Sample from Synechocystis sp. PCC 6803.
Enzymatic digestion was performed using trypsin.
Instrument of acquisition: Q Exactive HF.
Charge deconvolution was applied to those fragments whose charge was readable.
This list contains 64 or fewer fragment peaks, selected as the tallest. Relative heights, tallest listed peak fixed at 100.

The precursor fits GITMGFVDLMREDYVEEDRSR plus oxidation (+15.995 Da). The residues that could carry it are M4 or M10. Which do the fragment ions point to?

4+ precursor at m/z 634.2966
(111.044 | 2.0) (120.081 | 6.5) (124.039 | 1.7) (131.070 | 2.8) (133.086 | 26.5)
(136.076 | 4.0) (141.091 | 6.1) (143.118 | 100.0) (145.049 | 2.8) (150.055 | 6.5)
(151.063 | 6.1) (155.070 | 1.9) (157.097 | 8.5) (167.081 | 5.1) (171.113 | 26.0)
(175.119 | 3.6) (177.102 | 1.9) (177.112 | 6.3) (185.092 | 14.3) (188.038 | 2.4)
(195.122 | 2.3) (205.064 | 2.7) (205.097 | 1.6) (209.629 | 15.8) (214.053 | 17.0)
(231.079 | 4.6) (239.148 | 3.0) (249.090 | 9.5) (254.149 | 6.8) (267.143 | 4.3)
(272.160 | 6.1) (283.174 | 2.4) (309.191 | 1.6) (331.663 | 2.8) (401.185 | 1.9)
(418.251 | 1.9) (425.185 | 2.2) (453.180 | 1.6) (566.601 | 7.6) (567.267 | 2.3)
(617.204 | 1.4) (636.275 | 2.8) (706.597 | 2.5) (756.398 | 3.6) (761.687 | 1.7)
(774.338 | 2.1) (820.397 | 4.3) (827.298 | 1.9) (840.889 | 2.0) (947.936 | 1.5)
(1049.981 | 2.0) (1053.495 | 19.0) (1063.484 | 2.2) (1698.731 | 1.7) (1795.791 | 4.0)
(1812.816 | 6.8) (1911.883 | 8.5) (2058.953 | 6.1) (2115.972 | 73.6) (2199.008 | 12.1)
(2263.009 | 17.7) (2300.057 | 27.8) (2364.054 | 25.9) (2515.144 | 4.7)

The position is M4, as in GITM[+15.9949]GFVDLMREDYVEEDRSR. A modification at M4 accounts for y13^3+ at 566.601, y15 at 1911.883 and y17 at 2115.972, whereas one at M10 does not.

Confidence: 99%
Peak labels: 175.119 y1; 418.251 y3; 209.629 y3^2+; 267.143 y4^2+; 331.663 y5^2+; 1053.495 y8; 566.601 y13^3+; 1812.816 y14; 1911.883 y15; 2058.953 y16; 2115.972 y17; 2263.009 y18; 2364.054 y19; 171.113 b2; 272.160 b3; 774.338 y6-NH3; 840.889 y13-NH3^2+; 1795.791 y14-NH3; 947.936 y15-NH3^2+; 1049.981 y17-NH3^2+; 2199.008 y18-CH4SO; 2300.057 y19-CH4SO; 254.149 b3-H2O; 401.185 b4-H2O; 1063.484 b10-H2O; 143.118 a2; 177.102 GF-CO internal; 205.064 M[+15.9949]G internal; 205.097 GF internal; 231.079 TM[+15.9949]-H2O internal; 249.090 TM[+15.9949] internal; 453.180 TM[+15.9949]GF internal; 120.081 imm F; 136.076 imm Y